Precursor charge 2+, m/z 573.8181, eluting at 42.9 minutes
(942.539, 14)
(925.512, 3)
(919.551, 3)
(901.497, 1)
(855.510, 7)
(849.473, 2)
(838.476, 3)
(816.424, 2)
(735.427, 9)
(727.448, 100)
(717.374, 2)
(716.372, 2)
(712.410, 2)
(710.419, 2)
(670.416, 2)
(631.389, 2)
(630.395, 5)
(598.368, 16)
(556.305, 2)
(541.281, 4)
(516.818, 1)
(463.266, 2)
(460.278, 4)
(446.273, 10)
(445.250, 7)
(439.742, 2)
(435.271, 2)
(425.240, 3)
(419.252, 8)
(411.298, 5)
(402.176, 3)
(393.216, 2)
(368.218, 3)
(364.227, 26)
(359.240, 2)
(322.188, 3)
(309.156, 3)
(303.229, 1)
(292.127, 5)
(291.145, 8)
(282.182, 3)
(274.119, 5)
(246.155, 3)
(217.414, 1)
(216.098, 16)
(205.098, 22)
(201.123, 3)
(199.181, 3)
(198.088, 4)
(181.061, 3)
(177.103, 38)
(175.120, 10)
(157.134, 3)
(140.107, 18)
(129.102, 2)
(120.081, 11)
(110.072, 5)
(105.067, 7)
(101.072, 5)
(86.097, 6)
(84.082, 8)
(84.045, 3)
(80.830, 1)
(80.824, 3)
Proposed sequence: GFSQPK(+56.03)SLAR
How sure: 90%
Other contenders: n/a
Formula: C51H83N15O15
Share of listed intensity explained: 68%
Bond coverage: 8 of 9
From protein: Zinc finger protein 787 (ZNF787, Q6DD87)
Protein positions: 186-195
Species: Homo sapiens
Stretches of unproven order: G1-F2
Annotated peaks: 84.045 (immonium Q-NH3), 86.097 (immonium L/I), 101.072 (immonium Q), 120.081 (immonium F), 175.120 (y1+), 177.103 (a2+), 198.088 (SQ-H2O internal), 201.123 (SL internal), 205.098 (b2+), 216.098 (SQ internal), 246.155 (y2+), 274.119 (b3-H2O+), 282.182 (PK(+56.03) internal), 292.127 (b3+), 359.240 (y3+), 364.227 (y6++), 402.176 (b4-H2O+), 419.252 (y7-H2O++), 446.273 (y4+), 630.395 (y5+), 710.419 (y6-NH3+), 727.448 (y6+), 838.476 (y7-NH3+), 855.510 (y7+), 925.512 (y8-NH3+), 942.539 (y8+)

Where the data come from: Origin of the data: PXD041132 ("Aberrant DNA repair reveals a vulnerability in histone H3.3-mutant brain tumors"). organism=Homo sapiens. Sample conditions: strain: U2OS; material: cells (histone gel bands from total extract). Proteins were proteolysed with trypsin. Tandem mass spectra were obtained on Q Exactive HF by means of HCD fragmentation.